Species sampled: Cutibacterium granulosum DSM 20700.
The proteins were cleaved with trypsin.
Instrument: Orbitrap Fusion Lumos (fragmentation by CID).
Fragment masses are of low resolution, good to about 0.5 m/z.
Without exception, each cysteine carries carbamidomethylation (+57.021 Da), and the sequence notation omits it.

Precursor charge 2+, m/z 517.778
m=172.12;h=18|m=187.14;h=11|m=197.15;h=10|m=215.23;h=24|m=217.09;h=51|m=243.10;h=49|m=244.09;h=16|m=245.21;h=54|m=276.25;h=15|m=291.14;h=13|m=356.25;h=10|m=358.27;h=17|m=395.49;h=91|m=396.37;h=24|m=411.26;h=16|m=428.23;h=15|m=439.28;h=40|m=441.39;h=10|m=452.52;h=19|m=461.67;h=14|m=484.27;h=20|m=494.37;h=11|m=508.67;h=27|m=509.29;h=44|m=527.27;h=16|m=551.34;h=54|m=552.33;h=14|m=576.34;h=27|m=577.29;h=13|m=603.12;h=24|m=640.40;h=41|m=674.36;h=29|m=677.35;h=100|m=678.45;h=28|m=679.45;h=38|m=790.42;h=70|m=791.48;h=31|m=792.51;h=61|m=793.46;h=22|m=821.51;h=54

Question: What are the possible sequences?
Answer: MLITHYTR
Probability: 99%

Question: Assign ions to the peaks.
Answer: a2 217.09, b2 245.21, y2 276.25, b3 358.27, y3 439.28, b4-H2O 441.39, y7++ 452.52, parent-H2O++ 508.67, y4 576.34, y4 M+1 577.29, y5 677.35, y5 M+1 678.45, y6 790.42, y6 M+1 791.48

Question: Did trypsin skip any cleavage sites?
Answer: Zero.

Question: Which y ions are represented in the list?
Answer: y2, y3, y4, y5, y6 and y7.

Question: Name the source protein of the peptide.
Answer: Cysteine desulfurase (sufC, U1FFP1), residues 202 to 209.